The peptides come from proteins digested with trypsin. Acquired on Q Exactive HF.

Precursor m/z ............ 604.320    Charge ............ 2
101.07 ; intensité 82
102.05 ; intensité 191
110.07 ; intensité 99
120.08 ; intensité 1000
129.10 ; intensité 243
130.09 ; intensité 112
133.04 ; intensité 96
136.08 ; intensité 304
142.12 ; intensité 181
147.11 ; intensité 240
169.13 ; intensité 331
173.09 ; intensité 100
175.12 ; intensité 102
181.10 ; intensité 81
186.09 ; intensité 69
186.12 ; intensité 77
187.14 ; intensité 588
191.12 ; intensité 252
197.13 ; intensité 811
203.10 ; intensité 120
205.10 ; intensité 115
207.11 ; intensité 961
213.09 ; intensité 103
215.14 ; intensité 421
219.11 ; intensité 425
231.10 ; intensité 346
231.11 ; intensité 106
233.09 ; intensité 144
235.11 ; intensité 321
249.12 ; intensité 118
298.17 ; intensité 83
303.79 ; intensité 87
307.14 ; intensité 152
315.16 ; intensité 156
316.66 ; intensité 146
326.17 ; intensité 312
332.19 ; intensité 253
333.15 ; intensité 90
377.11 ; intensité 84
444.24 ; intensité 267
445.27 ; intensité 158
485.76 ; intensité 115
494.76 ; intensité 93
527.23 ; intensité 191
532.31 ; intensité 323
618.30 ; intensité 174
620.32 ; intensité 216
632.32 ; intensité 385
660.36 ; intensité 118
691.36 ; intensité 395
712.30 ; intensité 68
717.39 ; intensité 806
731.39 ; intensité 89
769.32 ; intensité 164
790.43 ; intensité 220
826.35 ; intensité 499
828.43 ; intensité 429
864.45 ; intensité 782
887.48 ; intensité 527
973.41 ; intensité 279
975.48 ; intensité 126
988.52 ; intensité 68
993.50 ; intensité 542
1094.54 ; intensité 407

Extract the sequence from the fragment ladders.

With m/z 604.320 and charge 2+, the precursor has a neutral mass of 1206.625 Da.

y ladder (C-terminus first), start = water + proton (19.018):
y1 147.11: +128.09 = K
y3 332.19: +185.08 = a gap (could be A + N, or G + Q, in either order)
y4 445.27: +113.08 = L/I
y5 532.31: +87.04 = S
y6 660.36: +128.05 = Q
y7 717.39: +57.03 = G
y8 864.45: +147.06 = F
y9 993.50: +129.05 = E
y10 1094.54: +101.04 = T
Step from the final y ion to the whole peptide (MH+): 113.09 = L/I

Partial sequence: LTEFGQSL[185.08]K. L is written for L/I.

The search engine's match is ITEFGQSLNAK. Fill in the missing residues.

NA weighs 185.080, for the gap of 185.08.
The peptide's calculated mass is 1206.624 Da.

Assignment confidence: confident, 99%
Ions assigned: 101.07: immonium Q | 102.05: immonium E | 120.08: immonium F | 129.10: y1-H2O | 130.09: y1-NH3 | 147.11: y1 | 186.09: internal-GQ | 187.14: a2 | 197.13: b2-H2O | 203.10: internal-TE-CO | 205.10: internal-FG | 213.09: internal-TE-H2O | 215.14: b2 | 231.10: internal-TE | 315.16: y3-NH3 | 326.17: b3-H2O | 332.19: y3 | 333.15: internal-FGQ | 445.27: y4 | 532.31: y5 | 660.36: y6 | 717.39: y7 | 864.45: y8 | 975.48: y9-H2O | 993.50: y9 | 1094.54: y10